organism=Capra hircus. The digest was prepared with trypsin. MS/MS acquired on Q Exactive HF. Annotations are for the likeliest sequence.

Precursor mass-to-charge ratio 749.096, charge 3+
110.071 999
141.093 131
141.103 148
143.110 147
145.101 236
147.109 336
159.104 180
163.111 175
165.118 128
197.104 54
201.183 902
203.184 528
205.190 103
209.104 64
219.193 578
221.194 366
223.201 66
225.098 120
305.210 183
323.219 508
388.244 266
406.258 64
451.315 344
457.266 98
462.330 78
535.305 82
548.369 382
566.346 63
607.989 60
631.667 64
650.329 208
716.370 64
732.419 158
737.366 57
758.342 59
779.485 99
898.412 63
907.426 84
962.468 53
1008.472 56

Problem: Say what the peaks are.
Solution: 451.315 y1; 548.369 y2; 406.258 b1; 535.305 b2; 650.329 b3; 737.366 b4; 907.426 b6-H2O; 1008.472 b7-H2O; 305.210 tag ion

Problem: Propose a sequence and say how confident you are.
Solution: (+304.21)-TEN(+0.98)STSTPAAK(+304.21)PK(+304.21)
Chance of being right: 99%
Competing matches: none close

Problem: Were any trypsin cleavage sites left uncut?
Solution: None.